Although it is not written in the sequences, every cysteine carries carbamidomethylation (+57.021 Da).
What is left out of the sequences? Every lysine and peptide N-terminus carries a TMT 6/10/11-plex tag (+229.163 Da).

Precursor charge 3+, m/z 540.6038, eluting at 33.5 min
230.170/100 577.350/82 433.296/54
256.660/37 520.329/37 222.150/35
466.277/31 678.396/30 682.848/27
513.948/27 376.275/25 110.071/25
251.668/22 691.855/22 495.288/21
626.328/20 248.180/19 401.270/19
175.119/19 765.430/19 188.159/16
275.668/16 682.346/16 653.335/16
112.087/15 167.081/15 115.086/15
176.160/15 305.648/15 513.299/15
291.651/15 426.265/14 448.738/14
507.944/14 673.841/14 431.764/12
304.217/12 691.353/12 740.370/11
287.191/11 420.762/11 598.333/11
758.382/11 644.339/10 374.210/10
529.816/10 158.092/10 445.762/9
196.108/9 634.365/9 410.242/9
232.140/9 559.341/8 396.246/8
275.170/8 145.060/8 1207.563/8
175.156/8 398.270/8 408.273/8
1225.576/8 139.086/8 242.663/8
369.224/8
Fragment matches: 376.28 -> y_1, 433.30 -> y_2, 520.33 -> y_3, 577.35 -> y_4, 678.40 -> y_5, 765.43 -> y_6, 287.19 -> b_1, 222.15 -> b_2(2+), 305.65 -> b_3(2+), 559.34 -> y_4-H2O, 374.21 -> y_6-H2O(2+), 426.27 -> b_2-NH3, 256.66 -> b_3-H3PO4(2+), 507.94 -> parent-H3PO4(3+), 112.09 -> R-NH3 immonium, 230.17 -> whole tag
Likeliest peptide: GRS(+79.97)MNSTGSGK
Est. probability: 0.80
Other contenders: GRSMNS(+79.97)TGSGK (confidence 0.15)
Organism: Homo sapiens

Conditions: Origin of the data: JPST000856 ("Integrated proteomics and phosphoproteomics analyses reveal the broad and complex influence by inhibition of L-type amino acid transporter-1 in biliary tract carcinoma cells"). Taxon: Homo sapiens. Recorded for this sample: strain: KKU-100; material: biliary tract cancer cells; extract: IMAC phosphopeptide enrichment. The digestion used trypsin. The peptides were measured on Q Exactive.